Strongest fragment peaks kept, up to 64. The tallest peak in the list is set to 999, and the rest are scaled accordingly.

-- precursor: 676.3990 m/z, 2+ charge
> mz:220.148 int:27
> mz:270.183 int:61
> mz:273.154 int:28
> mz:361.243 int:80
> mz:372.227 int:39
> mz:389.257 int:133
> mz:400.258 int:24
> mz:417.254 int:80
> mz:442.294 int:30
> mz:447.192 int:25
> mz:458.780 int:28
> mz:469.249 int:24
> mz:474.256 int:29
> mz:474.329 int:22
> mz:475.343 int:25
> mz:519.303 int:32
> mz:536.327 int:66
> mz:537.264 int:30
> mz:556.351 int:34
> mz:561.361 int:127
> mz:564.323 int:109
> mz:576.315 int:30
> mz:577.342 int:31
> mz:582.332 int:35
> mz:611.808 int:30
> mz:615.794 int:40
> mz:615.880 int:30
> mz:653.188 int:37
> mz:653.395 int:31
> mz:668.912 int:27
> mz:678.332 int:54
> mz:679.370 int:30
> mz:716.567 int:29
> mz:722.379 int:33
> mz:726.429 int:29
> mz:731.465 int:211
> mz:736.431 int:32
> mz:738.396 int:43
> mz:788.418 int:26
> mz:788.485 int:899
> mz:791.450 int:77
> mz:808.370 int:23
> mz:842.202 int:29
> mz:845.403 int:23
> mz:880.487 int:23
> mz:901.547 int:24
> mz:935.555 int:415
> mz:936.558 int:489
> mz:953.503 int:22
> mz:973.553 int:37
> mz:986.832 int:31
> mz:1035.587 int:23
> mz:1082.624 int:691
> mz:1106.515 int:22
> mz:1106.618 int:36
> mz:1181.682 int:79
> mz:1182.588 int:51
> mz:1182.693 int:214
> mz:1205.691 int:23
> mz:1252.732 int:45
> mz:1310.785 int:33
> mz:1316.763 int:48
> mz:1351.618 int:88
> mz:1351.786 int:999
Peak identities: 361.243: y(2) +K(+86.04)K, 474.329: y(3) +I, 561.361: y(4) +S, 731.465: y(6) +GL, 788.485: y(7) +G, 935.555: y(8) +F, 1082.624: y(9) +F, 1181.682: y(10) +V, 1252.732: y(11) +A, 270.183: b(3) +VAV, 417.254: b(4) +F, 564.323: b(5) +F, 791.450: b(8) +GGL, 1205.691: b(11) +SIK(+86.04), 973.553: b(10)-H2O, 389.257: a(4), 536.327: a(5), 936.558: y(8) isotope
Best match: VAVFFGGLSIK(+86.04)K, strong
Formula: C66H106N14O16
Calculated monoisotopic mass: 1350.7911 Da
Matched intensity: 58%
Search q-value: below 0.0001
Protein's organism: Mus musculus

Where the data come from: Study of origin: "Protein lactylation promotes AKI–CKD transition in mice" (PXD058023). The biological material was derived from Mus musculus. Sample conditions: material: kidney. The protein sample was treated with trypsin for digestion. MS/MS acquired on timsTOF Pro. The peak lists were processed by MaxQuant, which moves fragments of known charge to their 1+ m/z.